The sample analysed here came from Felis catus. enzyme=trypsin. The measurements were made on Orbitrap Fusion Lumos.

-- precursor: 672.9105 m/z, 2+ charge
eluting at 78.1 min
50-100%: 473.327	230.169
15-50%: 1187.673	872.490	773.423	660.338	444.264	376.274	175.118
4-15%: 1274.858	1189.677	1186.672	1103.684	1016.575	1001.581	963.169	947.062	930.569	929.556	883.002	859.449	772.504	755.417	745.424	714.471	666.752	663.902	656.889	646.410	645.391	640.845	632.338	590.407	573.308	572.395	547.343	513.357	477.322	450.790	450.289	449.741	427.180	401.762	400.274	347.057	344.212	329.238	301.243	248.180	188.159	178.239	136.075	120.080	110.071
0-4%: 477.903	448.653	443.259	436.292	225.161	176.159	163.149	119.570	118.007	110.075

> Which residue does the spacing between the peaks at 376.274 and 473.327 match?
Spacing 97.053 -> proline (P), residue mass 97.053.

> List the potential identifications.
(+229.16)-VDESLVPK(+229.16) - 99%

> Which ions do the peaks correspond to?
376.274 -> y1; 473.327 -> y2; 572.395 -> y3; 772.504 -> y5; 1016.575 -> y7; 329.238 -> b1; 444.264 -> b2; 573.308 -> b3; 660.338 -> b4; 773.423 -> b5; 872.490 -> b6; 755.417 -> b5-H2O; 301.243 -> a1; 745.424 -> a5; 663.902 -> precursor-H2O^2+; 230.169 -> whole tag

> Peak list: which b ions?
b1, b2, b3, b4, b5 and b6.